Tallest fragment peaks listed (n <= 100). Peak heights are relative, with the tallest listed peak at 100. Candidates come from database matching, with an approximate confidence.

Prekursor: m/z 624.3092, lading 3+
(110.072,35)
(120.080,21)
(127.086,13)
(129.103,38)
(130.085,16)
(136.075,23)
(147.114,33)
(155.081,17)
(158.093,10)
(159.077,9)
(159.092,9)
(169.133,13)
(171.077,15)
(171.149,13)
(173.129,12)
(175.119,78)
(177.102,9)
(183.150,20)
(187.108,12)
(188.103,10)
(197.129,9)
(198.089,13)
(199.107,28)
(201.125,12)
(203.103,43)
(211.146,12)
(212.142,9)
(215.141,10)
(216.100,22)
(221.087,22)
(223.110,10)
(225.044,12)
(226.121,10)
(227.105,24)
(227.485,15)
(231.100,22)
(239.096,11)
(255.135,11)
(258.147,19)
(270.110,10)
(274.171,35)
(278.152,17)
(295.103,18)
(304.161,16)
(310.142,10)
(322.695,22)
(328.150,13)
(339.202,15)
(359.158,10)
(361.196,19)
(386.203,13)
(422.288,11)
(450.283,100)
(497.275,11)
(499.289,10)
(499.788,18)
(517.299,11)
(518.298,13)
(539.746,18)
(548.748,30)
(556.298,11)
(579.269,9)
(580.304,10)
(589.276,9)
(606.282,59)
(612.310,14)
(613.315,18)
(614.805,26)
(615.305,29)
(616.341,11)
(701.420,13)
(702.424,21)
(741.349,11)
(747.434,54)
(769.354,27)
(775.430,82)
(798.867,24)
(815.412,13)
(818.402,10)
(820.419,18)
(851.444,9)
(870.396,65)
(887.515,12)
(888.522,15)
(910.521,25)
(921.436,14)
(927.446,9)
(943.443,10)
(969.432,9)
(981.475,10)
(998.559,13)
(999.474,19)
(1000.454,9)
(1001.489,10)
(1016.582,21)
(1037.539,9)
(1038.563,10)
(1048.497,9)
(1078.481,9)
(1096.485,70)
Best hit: RPPVPPMPETYSQSER
Conf.: high
Alternatives: none in contention
Mods: none | Molecular formula: C81H127N23O26S | Precursor error: +0.8 ppm | Explained intensity: 37% | Cleavages seen: 9 of 15 | Species: Bos taurus | Measured neutral mass: 1869.906 Da | Stretches of unproven order: R1-V4, P8-E9, S12-S14
Ions assigned:
ion	m/z
y1	175.119
y2	304.161
y5	606.282
y6	769.354
y7	870.396
y9	1096.485
y9(2+)	548.748
b4	450.283
b5(2+)	274.171
b6(2+)	322.695
b7	775.430
y1-NH3	158.093
y9-H2O	1078.481
y9-H2O(2+)	539.746
a4	422.288
a7	747.434
PET-H2O internal	310.142
PET internal	328.150
Y immonium	136.075

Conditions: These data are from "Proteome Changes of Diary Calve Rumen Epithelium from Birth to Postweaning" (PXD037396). Sample: Bos taurus. Experimental condition: strain: Holstein; material: rumen epithelium. Proteins were subjected to digestion with trypsin. MS2 spectra: HCD, acquired on Q Exactive HF.